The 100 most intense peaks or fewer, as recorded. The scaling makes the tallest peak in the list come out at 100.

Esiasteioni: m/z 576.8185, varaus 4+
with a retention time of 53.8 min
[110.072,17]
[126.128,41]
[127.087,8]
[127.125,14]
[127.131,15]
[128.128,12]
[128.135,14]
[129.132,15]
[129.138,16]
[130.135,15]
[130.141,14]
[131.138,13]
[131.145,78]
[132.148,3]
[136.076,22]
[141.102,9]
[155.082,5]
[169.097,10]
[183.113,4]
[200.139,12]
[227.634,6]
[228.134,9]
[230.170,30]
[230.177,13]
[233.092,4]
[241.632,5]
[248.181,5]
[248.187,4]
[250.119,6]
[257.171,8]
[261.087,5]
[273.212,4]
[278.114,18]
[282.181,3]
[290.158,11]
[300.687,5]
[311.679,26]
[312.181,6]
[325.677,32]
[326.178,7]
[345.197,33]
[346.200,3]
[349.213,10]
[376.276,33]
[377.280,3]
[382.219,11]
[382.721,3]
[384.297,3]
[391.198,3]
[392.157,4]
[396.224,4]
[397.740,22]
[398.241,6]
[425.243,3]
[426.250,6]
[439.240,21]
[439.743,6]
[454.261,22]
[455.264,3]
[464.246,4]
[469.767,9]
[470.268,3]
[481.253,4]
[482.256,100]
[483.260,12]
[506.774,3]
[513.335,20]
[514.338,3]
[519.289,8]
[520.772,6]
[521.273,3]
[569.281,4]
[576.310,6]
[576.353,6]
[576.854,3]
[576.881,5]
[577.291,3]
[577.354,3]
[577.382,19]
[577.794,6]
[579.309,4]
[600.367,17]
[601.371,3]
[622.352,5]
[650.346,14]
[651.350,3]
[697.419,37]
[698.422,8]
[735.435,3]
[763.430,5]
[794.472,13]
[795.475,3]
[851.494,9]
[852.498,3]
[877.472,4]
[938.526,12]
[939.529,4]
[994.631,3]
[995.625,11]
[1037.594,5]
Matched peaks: 376.276 (y1+), 513.335 (y2+), 257.171 (y2++), 600.367 (y3+), 300.687 (y3++), 697.419 (y4+), 349.213 (y4++), 794.472 (y5+), 397.740 (y5++), 851.494 (y6+), 426.250 (y6++), 938.526 (y7+), 469.767 (y7++), 1037.594 (y8+), 345.197 (b1+), 482.256 (b2+), 241.632 (b2++), 579.309 (b3+), 290.158 (b3++), 650.346 (b4+), 325.677 (b4++), 763.430 (b5+), 382.219 (b5++), 877.472 (b6+), 439.240 (b6++), 520.772 (b7++), 464.246 (b2-H2O+), 569.281 (b8-NH3++), 454.261 (a2+), 622.352 (a4+), 735.435 (a5+), 127.087 (int. GP-CO), 141.102 (int. PA-CO), 155.082 (int. GP), 169.097 (int. PA), 200.139 (int. LN-CO), 228.134 (int. LN), 250.119 (int. NY-CO), 278.114 (int. NY), 282.181 (int. PAL), 391.198 (int. LNY), 392.157 (int. NYN), 396.224 (int. PALN), 110.072 (imm(H)), 136.076 (imm(Y)), 230.170 (tag ion), 126.128 (reporter), 127.125 (reporter), 127.131 (reporter), 128.128 (reporter), 128.135 (reporter), 129.132 (reporter), 129.138 (reporter), 130.135 (reporter), 130.141 (reporter), 131.138 (reporter), 131.145 (reporter), 132.148 (reporter isotope), 326.178 (b4++ isotope), 346.200 (b1+ isotope), 377.280 (y1+ isotope), 382.721 (b5++ isotope), 398.241 (y5++ isotope), 439.743 (b6++ isotope), 455.264 (a2+ isotope), 470.268 (y7++ isotope), 483.260 (b2+ isotope), 514.338 (y2+ isotope), 521.273 (b7++ isotope), 601.371 (y3+ isotope), 651.350 (b4+ isotope), 698.422 (y4+ isotope), 795.475 (y5+ isotope), 852.498 (y6+ isotope), 939.529 (y7+ isotope)
Peptide call: (+229.16)-DHPALNYNIVSGPPSHK(+229.16) [99%]
Calculated monoisotopic mass: 2303.2428 Da
Error: +0.9 ppm
Bonds covered: 15 of 16
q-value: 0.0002
Species: Homo sapiens
Measured neutral mass: 2303.245 Da
Order not shown by the fragments: N8-I9

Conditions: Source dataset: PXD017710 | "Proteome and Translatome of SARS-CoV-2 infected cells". Source organism: Homo sapiens. Protease for the digest: trypsin. Instrument = Q Exactive HF; fragmentation = HCD.